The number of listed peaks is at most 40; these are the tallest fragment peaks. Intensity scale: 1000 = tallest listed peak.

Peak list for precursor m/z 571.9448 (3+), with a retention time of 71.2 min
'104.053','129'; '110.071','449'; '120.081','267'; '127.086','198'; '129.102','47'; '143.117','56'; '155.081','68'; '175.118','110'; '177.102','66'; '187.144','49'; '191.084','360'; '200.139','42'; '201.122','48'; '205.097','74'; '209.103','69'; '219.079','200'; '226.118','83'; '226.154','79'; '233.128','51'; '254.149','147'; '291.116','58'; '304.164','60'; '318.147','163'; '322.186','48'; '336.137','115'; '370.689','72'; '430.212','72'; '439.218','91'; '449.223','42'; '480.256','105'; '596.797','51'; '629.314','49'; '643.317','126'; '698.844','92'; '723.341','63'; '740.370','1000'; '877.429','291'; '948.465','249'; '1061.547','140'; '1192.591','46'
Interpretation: M[+15.9949]AVGFMLAHPYGFTR - 0.99
Mods: oxidation on M1
Mass error: -2.4 ppm
Intensity explained: 86%
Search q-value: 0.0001
Stretches of unproven order: M1-A2, G4-F5, G12-T14
Peaks accounted for: immonium M = 104.053, immonium H = 110.071, immonium F = 120.081, b2-CH4SO = 155.081, y1 = 175.118, GF-CO internal = 177.102, a2 = 191.084, GF internal = 205.097, AH internal = 209.103, b2 = 219.079, b3-CH4SO = 254.149, VGF internal = 304.164, b3 = 318.147, LAH internal = 322.186, GFM internal = 336.137, y6^2 = 370.689, y7-H2O^2 = 430.212, y7^2 = 439.218, GFML internal = 449.223, y4 = 480.256, y10^2 = 596.797, y5 = 643.317, y12^2 = 698.844, y6-NH3 = 723.341, y6 = 740.370, y7 = 877.429, y8 = 948.465, y9 = 1061.547, y10 = 1192.591

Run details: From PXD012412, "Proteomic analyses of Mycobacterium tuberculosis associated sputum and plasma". Species listed for the study: Mycobacterium tuberculosis and Homo sapiens. The protease here was trypsin. The peptide ions were fragmented by HCD; the mass spectrometer was Q Exactive.